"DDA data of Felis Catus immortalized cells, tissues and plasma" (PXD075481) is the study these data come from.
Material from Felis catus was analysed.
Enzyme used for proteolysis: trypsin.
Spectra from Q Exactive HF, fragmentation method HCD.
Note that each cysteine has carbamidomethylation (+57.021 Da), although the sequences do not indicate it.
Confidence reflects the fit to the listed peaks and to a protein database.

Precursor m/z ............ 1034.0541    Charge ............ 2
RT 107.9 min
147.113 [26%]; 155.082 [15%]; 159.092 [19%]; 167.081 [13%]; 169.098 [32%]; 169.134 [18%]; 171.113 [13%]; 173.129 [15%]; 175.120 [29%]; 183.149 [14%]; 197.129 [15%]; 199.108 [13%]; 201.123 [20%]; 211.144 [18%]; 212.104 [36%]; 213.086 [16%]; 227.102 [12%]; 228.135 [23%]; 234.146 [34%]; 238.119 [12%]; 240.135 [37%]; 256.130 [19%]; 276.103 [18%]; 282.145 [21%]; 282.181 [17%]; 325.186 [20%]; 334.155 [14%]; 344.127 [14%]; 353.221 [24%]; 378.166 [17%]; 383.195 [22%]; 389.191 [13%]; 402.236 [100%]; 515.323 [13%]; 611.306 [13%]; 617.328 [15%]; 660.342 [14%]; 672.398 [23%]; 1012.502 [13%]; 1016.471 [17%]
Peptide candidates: {"MPGIDATALNLGLGAPDVTLK": "possible"}
Precursor neutral mass: 2066.094 Da
Annotated peaks: y1 147.113 | y6 672.398